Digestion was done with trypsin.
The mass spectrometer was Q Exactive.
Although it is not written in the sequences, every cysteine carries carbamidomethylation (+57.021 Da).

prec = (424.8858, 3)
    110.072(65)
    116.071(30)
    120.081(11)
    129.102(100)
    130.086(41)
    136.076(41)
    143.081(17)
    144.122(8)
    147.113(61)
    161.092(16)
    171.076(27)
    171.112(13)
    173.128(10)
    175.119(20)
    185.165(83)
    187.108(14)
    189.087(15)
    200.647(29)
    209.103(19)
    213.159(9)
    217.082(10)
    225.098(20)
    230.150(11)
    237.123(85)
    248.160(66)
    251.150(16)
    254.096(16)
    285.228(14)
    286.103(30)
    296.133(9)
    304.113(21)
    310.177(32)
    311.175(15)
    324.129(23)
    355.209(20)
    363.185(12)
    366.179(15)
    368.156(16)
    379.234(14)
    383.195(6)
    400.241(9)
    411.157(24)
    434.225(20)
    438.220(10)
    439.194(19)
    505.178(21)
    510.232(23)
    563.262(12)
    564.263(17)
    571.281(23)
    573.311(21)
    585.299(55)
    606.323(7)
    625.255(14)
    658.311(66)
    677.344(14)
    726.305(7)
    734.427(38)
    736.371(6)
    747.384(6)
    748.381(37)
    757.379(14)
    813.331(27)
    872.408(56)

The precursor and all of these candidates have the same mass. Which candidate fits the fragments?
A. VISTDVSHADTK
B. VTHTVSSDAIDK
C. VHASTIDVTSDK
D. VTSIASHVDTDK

Choice A (VISTDVSHADTK). A count of matched b and y ions gives 9 for A, 1 for B, 1 for C and 3 for D.

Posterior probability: 99%
Peak labels: 147.11 y1 +K, 248.16 y2 +T, 363.19 y3 +D, 434.23 y4 +A, 571.28 y5 +H, 658.31 y6 +S, 757.38 y7 +V, 872.41 y8 +D, 213.16 b2 +VI, 129.10 y1-H2O, 130.09 y1-NH3, 230.15 y2-H2O, 116.07 y2-NH3 2+, 209.10 y4-NH3 2+, 185.17 a2, 286.10 int. STD-H2O, 296.13 int. SHA, 304.11 int. STD, 324.13 int. HAD, 439.19 int. DVSH, 110.07 Imm-H